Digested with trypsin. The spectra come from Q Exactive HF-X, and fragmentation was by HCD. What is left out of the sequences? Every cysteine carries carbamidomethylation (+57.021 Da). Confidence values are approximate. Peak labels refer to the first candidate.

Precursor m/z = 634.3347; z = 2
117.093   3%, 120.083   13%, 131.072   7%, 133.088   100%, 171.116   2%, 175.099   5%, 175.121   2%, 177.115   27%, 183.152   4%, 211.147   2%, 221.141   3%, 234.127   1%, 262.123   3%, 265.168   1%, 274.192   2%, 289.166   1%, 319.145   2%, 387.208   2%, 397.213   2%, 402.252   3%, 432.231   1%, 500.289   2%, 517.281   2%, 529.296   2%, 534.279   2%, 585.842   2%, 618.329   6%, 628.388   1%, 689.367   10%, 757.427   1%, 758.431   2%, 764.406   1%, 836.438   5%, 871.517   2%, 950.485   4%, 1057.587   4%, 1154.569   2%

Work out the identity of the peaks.
y1 +R 175.12 | y2 +N 289.17 | y3 +I 402.25 | y4 +D 517.28 | y5 +T 618.33 | y6 +A 689.37 | y7 +F 836.44 | y8 +N 950.49 | y10 +GF 1154.57 | b2 +LG 171.12 | b4 +FN 432.23 | internal GFN 319.15 | immonium F 120.08

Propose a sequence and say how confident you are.
LGFNFATDINR
Certainty: confident, 99%

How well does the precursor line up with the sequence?
theoretical_mz=634.3251; error=+15.1 ppm.

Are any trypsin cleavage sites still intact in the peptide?
None.

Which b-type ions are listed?
b2 and b4.